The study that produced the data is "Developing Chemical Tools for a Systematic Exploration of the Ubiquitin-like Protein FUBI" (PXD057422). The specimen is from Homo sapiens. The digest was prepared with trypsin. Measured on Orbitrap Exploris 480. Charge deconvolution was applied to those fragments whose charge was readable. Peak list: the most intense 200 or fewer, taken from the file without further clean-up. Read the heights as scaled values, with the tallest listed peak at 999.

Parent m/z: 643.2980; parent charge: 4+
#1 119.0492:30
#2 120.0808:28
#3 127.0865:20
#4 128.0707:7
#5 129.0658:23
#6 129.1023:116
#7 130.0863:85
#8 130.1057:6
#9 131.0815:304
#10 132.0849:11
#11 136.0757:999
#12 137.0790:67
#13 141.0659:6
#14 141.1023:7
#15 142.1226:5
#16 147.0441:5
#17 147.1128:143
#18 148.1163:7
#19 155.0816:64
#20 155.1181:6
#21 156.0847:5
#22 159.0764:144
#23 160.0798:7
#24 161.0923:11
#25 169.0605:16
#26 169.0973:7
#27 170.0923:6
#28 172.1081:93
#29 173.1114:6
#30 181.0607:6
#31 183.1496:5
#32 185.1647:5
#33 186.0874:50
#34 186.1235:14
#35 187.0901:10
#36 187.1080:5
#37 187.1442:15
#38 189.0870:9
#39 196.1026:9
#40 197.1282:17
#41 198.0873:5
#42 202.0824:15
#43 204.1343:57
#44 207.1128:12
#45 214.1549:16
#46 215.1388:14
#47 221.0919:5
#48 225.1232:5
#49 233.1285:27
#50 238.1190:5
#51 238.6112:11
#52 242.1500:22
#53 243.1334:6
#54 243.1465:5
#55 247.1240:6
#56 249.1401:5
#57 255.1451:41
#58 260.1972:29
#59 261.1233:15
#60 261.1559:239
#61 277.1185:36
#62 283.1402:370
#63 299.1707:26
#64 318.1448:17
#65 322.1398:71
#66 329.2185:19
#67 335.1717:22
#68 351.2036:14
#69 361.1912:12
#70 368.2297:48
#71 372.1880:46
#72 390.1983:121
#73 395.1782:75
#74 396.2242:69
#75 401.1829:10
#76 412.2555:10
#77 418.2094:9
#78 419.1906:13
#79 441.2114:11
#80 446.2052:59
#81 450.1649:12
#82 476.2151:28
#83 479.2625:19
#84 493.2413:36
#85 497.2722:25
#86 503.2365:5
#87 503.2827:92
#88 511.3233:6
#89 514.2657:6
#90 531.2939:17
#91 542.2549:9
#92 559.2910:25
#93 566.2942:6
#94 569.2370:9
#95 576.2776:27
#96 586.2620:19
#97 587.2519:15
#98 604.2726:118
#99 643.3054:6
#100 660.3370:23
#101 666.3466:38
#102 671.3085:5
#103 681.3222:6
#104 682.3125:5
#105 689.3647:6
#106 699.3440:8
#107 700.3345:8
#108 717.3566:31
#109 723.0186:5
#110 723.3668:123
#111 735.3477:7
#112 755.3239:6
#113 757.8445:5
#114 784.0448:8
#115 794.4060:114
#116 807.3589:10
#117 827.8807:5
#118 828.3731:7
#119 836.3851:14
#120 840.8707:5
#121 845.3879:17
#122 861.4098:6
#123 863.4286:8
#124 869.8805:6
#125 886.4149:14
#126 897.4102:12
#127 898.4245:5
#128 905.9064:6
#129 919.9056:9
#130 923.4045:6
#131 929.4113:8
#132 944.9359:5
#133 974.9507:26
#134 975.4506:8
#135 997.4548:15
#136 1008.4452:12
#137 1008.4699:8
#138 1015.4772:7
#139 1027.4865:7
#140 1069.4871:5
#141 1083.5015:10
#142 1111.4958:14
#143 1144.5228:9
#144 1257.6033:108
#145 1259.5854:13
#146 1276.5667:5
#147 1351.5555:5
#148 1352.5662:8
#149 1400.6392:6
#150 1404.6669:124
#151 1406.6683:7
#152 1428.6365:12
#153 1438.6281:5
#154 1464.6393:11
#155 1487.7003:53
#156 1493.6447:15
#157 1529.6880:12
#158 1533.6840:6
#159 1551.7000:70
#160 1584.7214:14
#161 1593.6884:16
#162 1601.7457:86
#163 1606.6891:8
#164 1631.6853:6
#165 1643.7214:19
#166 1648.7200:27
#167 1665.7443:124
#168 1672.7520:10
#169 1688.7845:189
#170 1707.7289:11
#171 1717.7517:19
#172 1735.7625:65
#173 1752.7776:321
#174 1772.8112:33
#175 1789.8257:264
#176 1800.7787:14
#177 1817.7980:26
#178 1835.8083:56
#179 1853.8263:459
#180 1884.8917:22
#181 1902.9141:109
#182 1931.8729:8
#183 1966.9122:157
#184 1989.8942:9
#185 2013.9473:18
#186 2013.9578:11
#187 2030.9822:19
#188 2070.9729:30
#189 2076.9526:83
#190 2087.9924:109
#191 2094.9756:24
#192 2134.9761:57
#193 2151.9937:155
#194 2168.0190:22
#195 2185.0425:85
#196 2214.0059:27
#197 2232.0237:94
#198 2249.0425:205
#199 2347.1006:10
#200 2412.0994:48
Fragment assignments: no ion series assigned
Top hit: no reliable match